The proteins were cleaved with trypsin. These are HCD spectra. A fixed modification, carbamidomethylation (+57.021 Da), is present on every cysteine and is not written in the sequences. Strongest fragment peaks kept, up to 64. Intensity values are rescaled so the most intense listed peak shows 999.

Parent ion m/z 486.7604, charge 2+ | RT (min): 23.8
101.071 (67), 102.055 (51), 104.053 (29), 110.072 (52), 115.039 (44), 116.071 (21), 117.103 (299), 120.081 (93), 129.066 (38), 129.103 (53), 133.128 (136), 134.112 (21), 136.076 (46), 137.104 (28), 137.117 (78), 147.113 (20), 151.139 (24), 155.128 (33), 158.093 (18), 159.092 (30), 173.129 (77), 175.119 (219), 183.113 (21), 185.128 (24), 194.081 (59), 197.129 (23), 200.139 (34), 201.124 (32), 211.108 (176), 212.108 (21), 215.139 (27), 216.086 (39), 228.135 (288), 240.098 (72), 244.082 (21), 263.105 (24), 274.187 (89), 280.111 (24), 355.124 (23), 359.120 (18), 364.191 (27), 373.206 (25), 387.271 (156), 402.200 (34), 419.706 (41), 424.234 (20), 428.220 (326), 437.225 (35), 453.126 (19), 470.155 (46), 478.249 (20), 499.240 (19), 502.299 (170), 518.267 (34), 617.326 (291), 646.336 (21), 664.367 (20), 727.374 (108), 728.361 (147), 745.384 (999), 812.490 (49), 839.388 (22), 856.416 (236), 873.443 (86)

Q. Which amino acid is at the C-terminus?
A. Arginine, R.

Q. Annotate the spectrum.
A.
y1 +R	175.119
y2 +V	274.187
y3 +L	387.271
y4 +D	502.299
y5 +D	617.326
y6 +Q	745.384
y7 +Q	873.443
y7²⁺	437.225
b2 +VQ	228.135
y1-NH3	158.093
y6-H2O	727.374
y6-NH3	728.361
y6-H2O²⁺	364.191
y7-NH3	856.416
y7-H2O²⁺	428.220
b2-NH3	211.108
a2	200.139
prec-NH3²⁺	478.249
internal QDD	359.120
imm Q	101.071

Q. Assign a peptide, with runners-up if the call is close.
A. VQQDDLVR 0.99